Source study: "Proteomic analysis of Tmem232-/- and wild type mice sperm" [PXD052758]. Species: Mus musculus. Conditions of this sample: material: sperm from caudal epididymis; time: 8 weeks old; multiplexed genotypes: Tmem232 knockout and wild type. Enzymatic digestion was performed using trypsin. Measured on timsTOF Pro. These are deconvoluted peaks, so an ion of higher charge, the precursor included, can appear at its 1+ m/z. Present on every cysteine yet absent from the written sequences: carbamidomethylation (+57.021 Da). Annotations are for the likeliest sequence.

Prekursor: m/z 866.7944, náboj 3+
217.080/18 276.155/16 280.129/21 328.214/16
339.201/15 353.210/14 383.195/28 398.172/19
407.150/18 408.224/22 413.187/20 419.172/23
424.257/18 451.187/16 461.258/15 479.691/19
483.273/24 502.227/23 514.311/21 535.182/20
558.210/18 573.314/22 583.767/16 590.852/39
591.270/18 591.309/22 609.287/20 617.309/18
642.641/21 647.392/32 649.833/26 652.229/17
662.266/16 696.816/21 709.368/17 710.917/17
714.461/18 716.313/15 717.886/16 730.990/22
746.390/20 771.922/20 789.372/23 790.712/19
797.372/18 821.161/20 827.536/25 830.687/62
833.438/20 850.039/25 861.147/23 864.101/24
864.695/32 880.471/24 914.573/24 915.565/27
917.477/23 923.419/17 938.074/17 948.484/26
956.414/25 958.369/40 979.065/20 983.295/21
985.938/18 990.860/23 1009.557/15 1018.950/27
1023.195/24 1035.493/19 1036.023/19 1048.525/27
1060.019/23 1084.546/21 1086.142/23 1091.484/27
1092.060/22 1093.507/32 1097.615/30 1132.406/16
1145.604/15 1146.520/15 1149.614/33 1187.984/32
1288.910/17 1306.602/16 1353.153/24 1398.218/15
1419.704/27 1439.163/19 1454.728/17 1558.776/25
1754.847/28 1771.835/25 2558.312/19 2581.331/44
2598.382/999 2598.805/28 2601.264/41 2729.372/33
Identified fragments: b4 407.15, y8 714.46, y9 827.54, y10 914.57, b19^2 1035.49, b20^2 1092.06, b11 1306.60, b12 1419.70, b15-NH3 1754.85, b15 1771.84, precursor 2598.38
Putative peptide: GSDFDCELRLLIHQSLAGGIIGVK, 90%
Elemental formula: C114H188N32O35S | Error: -0.8 ppm | Explained intensity: 38% | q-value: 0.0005 | Source protein: Heterogeneous nuclear ribonucleoprotein K (Hnrnpk, P61979) | Organism: Mus musculus | Observed mass: 2597.361 Da | Residues the ladder does not order: G1-F4, D5-L11, H13-Q14, A17-G19, I21-K24